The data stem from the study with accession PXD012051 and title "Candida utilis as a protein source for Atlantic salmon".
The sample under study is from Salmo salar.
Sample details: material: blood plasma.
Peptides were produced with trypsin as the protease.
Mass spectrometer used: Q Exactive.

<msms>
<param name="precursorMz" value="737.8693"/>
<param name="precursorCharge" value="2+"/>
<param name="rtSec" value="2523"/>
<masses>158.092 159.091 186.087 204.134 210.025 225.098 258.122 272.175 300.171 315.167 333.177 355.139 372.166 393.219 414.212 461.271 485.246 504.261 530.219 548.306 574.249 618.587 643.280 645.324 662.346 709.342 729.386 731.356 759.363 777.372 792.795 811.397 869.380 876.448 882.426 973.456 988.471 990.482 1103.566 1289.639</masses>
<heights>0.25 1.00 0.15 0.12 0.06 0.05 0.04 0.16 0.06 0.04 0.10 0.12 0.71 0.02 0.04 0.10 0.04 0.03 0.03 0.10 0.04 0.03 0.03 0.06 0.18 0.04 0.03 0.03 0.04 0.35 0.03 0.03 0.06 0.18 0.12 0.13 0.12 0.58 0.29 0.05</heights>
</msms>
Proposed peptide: NAWLNVDNSKEGK
Assignment confidence: 99%
PTMs: none; Formula: C63H99N19O22; Bond coverage: 10 of 12; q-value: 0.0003; Neutral mass: 1473.724 Da
Matched peaks: 204.134 (y2); 333.177 (y3); 461.271 (y4); 548.306 (y5); 662.346 (y6); 777.372 (y7); 876.448 (y8); 990.482 (y9); 1103.566 (y10); 1289.639 (y11); 645.324 (y11^2); 186.087 (b2); 372.166 (b3); 485.246 (b4); 315.167 (y3-H2O); 759.363 (y7-H2O); 973.456 (y9-NH3); 355.139 (b3-NH3); 158.092 (a2); 258.122 (int(AW)); 272.175 (int(WL-CO)); 300.171 (int(WL)); 414.212 (int(WLN)); 159.091 (imm. W)